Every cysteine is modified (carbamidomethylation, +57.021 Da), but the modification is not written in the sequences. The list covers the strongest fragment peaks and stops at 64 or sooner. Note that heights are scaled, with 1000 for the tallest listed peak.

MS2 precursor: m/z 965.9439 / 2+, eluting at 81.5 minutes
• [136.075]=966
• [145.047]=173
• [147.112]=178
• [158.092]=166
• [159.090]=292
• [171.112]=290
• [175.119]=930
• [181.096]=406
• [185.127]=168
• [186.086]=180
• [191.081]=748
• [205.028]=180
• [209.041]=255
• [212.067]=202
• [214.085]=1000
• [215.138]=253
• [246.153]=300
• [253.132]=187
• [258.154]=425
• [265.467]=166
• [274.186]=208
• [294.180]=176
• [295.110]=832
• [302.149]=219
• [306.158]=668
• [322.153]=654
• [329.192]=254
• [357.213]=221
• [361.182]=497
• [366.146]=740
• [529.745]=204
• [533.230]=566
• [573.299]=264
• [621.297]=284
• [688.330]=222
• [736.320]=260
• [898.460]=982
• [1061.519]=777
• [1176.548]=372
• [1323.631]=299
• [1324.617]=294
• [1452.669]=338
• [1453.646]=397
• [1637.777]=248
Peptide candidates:
  FM[Oxidation]AIEFDYPTPEVEAR | high, 99%
Chemical formula: C88H127N19O28S
Precursor error: -4.5 ppm
Intensity explained: 40%
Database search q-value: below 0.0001
Taxon: Nitrospira moscoviensis
Measured neutral mass: 1929.873 Da
Fragment matches: y1 = 175.119, y2 = 246.153, y8 = 898.460, y9 = 1061.519, y10 = 1176.548, y11 = 1323.631, y12 = 1452.669, b2 = 295.110, b3 = 366.146, y1-NH3 = 158.092, b3-CH4SO = 302.149, imm Y = 136.075

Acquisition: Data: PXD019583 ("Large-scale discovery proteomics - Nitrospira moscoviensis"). Origin (species): Nitrospira moscoviensis. Experimental condition: run type: fraction series; strain: M-1; genome: NZ_CP011801.1; material: cells; medium: NOB mineral salts medium with nitrite; setting: membrane bioreactor, steady state; extract: soluble protein fraction, high pH reversed-phase fractionated; fraction: high pH fraction 6. Digestion was done with trypsin. Spectrometer: Q Exactive.